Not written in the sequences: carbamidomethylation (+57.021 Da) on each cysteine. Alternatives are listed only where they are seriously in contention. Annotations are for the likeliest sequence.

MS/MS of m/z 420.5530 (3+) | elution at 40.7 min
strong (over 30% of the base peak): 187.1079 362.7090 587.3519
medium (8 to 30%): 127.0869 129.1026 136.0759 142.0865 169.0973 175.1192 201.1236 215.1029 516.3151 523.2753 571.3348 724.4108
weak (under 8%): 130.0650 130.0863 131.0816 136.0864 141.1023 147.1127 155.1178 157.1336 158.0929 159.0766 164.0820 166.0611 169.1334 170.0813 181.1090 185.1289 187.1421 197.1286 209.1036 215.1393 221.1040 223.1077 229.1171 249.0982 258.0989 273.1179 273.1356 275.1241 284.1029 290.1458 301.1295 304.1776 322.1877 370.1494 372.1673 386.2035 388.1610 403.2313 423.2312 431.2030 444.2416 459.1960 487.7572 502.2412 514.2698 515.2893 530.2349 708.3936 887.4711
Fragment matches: internal AS-CO (131.0816) | imm(Y) (136.0759) | internal AL-CO (157.1336) | y1-NH3 (158.0929) | internal AS (159.0766) | y1 (175.1192) | internal HA-CO (181.1090) | internal AL (185.1289) | a2 (187.1079) | internal LD-CO (201.1236) | internal HA (209.1036) | b2 (215.1029) | internal LD (229.1171) | y2-NH3 (273.1179) | internal YH-CO (273.1356) | y2 (290.1458) | internal YH (301.1295) | internal HAL (322.1877) | y6++ (362.7090) | internal SYH-H2O (370.1494) | internal YHA (372.1673) | y3-NH3 (386.2035) | internal SYH (388.1610) | y3 (403.2313) | y7++ (444.2416) | internal ASYH (459.1960) | y8++ (487.7572) | y9-H2O++ (514.2698) | y4 (516.3151) | y9++ (523.2753) | y5 (587.3519) | y6 (724.4108) | y7 (887.4711)
Top hit: DVASYHALLDR
Probability: 99%
Error: +5.2 ppm
Bonds covered: 9 of 10
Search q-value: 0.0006
Protein match: Phakinin (BFSP2, Q13515)
Taxon: Homo sapiens
Residues whose order the peaks leave open: D1-V2

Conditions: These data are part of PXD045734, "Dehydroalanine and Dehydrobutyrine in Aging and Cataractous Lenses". Sample source (organism): Homo sapiens. Protease: trypsin. Instrument: Q Exactive; fragmentation: HCD.